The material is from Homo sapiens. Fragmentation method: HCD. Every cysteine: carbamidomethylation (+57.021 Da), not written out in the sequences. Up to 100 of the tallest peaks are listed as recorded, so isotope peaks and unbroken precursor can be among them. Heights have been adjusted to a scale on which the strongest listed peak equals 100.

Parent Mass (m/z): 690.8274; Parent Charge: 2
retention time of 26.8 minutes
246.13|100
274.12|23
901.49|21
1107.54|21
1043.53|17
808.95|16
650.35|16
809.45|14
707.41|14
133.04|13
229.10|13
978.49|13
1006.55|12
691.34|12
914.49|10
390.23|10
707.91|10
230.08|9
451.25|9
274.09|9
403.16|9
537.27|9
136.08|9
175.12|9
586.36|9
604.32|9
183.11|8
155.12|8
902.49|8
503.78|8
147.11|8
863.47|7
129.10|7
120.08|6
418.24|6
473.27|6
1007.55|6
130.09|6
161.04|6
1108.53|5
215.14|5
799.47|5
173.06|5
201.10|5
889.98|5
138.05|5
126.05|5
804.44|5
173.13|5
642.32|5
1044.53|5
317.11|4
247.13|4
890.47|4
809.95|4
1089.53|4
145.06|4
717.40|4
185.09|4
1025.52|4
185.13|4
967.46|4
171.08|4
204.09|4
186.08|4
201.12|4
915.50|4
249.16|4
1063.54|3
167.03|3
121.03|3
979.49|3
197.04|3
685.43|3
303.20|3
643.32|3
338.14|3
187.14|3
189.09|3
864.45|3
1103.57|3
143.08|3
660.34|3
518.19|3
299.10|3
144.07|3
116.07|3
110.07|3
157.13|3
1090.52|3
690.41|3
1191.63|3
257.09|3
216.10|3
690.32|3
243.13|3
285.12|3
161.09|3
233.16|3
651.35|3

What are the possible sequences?
CLEDNVLM[Oxidation]SGVK - high

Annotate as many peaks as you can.
129.10 y(1)-18, 130.09 y(1)-17, 133.04 a(1), 147.11 y(1), 246.13 a(2), 247.13 a(2) M+1, 274.12 b(2), 303.20 y(3), 390.23 y(4), 403.16 b(3), 473.27 y(5)-64, 518.19 b(4), 537.27 y(5), 586.36 y(6)-64, 650.35 y(6), 685.43 y(7)-64, 799.47 y(8)-64, 863.47 y(8), 914.49 y(9)-64, 915.50 y(9)-64 M+1, 978.49 y(9), 979.49 y(9) M+1, 1043.53 y(10)-64, 1044.53 y(10)-64 M+1, 1089.53 y(10)-18, 1090.52 y(10)-17, 1107.54 y(10)

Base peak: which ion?
The signal at m/z 246.13 corresponds to a(2), namely the first 2 residues (CL), charge 1+, minus CO.

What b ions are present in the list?
b2, b3 and b4.

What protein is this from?
Protein FAM3C (FAM3C, Q92520), residues 86 to 97.